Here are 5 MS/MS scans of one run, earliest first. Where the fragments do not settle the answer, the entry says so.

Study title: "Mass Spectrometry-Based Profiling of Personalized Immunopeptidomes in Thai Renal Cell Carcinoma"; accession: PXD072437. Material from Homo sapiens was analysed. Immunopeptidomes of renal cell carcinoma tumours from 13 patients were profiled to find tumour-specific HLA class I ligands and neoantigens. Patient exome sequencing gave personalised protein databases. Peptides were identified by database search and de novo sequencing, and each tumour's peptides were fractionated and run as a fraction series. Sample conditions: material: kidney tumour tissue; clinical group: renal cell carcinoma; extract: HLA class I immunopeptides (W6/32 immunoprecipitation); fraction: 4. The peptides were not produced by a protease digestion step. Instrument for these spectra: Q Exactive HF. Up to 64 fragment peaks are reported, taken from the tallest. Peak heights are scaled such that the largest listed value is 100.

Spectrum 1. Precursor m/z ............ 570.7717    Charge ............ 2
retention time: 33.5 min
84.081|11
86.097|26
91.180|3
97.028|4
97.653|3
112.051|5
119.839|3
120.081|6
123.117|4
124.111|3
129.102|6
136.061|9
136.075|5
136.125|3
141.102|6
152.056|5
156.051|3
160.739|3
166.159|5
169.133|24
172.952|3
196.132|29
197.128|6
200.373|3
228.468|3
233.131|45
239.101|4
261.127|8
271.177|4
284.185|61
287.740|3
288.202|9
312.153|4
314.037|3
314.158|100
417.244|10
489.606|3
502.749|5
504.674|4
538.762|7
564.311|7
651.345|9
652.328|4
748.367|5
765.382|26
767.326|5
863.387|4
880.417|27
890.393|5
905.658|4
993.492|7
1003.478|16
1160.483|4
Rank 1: M(+15.99)LDNSFERL
Match confidence: confident
Also possible: nothing close
Share of listed intensity explained: 35% | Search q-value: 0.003
Identified fragments: 288.20 y2; 417.24 y3; 564.31 y4; 651.35 y5; 765.38 y6; 880.42 y7; 993.49 y8; 261.13 b2; 271.18 y2-NH3; 748.37 y6-NH3; 863.39 y7-NH3; 197.13 b2-CH4SO; 312.15 b3-CH4SO; 233.13 a2; 86.10 Imm-L/I; 120.08 Imm-F

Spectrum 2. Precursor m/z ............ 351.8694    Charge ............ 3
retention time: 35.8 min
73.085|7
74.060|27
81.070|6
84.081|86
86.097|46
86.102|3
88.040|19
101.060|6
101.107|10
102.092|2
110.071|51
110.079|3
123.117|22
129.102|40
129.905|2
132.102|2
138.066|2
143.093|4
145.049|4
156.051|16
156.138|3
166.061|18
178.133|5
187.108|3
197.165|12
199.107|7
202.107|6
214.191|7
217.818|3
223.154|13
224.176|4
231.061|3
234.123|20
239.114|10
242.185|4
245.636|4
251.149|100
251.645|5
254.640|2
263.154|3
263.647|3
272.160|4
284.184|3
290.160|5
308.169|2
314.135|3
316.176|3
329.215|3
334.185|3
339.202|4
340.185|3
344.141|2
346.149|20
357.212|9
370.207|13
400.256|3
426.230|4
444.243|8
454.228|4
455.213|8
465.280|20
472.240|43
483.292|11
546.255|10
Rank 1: KIDDVLHTL
Match confidence: confident
Also possible: nothing close
Share of listed intensity explained: 49% | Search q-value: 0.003
Identified fragments: 132.10 y1; 370.21 y3; 483.29 y4; 242.19 b2; 357.21 b3; 472.24 b4; 465.28 y4-H2O; 224.18 b2-H2O; 339.20 b3-H2O; 340.19 b3-NH3; 454.23 b4-H2O; 455.21 b4-NH3; 334.19 b6-NH3^2; 101.11 a1; 214.19 a2; 329.22 a3; 444.24 a4; 74.06 Imm-T; 84.08 Imm-K-NH3; 86.10 Imm-L/I; 88.04 Imm-D; 110.07 Imm-H

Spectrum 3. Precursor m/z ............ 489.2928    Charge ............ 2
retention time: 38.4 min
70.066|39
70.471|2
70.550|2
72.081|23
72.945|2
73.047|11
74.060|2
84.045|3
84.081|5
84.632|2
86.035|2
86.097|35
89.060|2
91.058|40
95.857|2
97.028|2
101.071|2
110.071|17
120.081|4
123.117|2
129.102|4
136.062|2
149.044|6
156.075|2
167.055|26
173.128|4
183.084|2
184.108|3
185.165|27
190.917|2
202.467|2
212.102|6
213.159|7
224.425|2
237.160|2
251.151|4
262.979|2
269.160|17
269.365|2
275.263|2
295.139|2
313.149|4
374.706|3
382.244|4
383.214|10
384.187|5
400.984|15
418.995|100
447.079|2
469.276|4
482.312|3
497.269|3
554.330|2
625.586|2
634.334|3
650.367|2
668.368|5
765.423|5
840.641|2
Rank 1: VLPNTALHL
Match confidence: confident
Also possible: nothing close
Share of listed intensity explained: 43% | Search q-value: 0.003
Identified fragments: 269.16 y2; 382.24 y3; 554.33 y5; 668.37 y6; 765.42 y7; 383.21 y7^2; 213.16 b2; 251.15 y2-H2O; 650.37 y6-H2O; 374.71 y7-NH3^2; 185.17 a2; 295.14 PNT-H2O internal; 313.15 PNT internal; 384.19 PNTA internal; 497.27 PNTAL internal; 70.07 Imm-P; 72.08 Imm-V; 74.06 Imm-T; 86.10 Imm-L/I; 110.07 Imm-H

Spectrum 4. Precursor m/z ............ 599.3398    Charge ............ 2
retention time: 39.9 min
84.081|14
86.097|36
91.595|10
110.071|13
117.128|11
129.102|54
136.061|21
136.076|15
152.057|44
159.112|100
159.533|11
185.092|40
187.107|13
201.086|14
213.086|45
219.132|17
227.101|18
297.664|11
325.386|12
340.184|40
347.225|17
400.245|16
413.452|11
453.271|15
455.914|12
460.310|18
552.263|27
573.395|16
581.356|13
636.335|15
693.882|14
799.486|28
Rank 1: SVPDPELIKTV
Match confidence: confident
Also possible: nothing close
Share of listed intensity explained: 48% | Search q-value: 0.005
Identified fragments: 219.13 y2; 347.23 y3; 460.31 y4; 573.40 y5; 799.49 y7; 400.25 y7^2; 187.11 b2; 159.11 a2; 340.18 PEL internal; 453.27 PELI internal; 552.26 PDPEL internal; 84.08 Imm-K-NH3; 86.10 Imm-L/I

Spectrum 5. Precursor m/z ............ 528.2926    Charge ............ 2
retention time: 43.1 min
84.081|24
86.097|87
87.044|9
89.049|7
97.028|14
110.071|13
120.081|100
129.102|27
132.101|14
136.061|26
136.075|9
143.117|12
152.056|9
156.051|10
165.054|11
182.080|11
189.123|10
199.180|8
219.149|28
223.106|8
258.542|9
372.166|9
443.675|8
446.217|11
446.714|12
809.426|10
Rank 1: unidentified